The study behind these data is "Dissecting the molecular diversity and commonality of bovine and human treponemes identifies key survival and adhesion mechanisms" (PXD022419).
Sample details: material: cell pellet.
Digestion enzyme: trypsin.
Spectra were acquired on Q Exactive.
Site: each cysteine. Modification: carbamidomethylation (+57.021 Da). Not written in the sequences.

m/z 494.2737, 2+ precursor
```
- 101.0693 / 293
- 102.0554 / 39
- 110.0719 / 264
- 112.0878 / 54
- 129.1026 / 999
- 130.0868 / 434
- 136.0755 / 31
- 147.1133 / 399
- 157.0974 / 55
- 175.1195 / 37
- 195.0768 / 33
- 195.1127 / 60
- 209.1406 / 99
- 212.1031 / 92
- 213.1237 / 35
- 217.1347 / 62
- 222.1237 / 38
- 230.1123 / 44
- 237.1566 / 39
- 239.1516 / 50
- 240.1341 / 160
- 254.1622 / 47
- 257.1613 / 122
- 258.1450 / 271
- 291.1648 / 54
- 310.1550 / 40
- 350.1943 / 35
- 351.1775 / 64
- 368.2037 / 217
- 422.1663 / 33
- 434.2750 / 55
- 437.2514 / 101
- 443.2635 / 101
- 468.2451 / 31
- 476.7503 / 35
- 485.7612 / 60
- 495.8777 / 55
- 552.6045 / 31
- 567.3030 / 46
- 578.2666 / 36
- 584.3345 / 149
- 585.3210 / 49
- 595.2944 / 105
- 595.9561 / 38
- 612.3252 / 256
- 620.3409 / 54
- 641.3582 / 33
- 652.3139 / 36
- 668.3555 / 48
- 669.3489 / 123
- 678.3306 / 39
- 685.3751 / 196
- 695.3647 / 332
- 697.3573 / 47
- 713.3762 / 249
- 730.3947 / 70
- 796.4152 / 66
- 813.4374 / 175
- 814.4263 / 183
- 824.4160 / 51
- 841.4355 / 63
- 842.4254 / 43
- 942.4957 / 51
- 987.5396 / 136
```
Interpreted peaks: [(147.1133, "y1 +K"), (620.3409, "y5"), (437.2514, "y7++ +PR"), (212.1031, "b2 +NP"), (368.2037, "b3 +R"), (612.3252, "b5 +PF"), (713.3762, "b6 +T"), (841.4355, "b7 +Q"), (129.1026, "y1-H2O"), (130.0868, "y1-NH3"), (257.1613, "y2-H2O"), (258.1450, "y2-NH3"), (195.0768, "b2-NH3"), (350.1943, "b3-H2O"), (351.1775, "b3-NH3"), (595.2944, "b5-NH3"), (695.3647, "b6-H2O"), (584.3345, "a5"), (685.3751, "a6"), (813.4374, "a7"), (485.7612, "p-NH3++"), (987.5396, "p"), (112.0878, "Imm-R-NH3")]
ID: NPRPFTQK, confident
Monoisotopic mass: 986.5298 Da
Mass error: +3.1 ppm
Matched intensity: 63%
Cleavages seen: 6 of 7
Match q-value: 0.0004
Source protein: V-type ATP synthase alpha chain (atpA, A0A0B7GUZ0)
Residues the ladder does not order: P4-F5